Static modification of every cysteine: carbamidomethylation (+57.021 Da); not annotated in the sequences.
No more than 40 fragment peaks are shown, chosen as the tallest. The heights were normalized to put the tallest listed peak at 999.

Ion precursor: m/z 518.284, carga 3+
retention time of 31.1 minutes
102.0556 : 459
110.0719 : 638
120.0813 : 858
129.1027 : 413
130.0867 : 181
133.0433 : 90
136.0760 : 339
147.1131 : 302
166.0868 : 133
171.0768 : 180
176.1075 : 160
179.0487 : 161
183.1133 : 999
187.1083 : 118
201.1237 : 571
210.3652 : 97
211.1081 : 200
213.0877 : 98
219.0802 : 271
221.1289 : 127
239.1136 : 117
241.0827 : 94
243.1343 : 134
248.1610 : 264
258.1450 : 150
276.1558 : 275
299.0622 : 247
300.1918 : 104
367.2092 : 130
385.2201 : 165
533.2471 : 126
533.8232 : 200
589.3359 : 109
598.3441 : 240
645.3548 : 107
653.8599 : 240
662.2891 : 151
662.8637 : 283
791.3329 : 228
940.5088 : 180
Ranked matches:
1) EVEELRADLIHTK (very high)
Modified residues: none | Elemental formula: C67H113N19O23 | Monoisotopic mass: 1551.8257 Da | Matched intensity: 47% | Bonds covered: 6 of 12 | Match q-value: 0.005
Matched peaks: 102.0556 (a1), 110.0719 (immonium H), 129.1027 (y1-18), 130.0867 (y1-17), 147.1131 (y1), 201.1237 (a2), 211.1081 (b2-18), 239.1136 (HT internal), 243.1343 (EL internal), 248.1610 (y2), 367.2092 (y3-18), 385.2201 (y3), 533.8232 (y9^2+), 589.3359 (y10-18^2+), 598.3441 (y10^2+), 653.8599 (y11-18^2+), 662.8637 (y11^2+)

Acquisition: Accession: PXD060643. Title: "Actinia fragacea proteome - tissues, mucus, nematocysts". The specimen is from Actinia fragacea. Recorded for this sample: extract: SDT buffer protein extract, trypsin digest. The protease used was trypsin. The mass spectrometer used was Q Exactive HF, with HCD as the fragmentation method.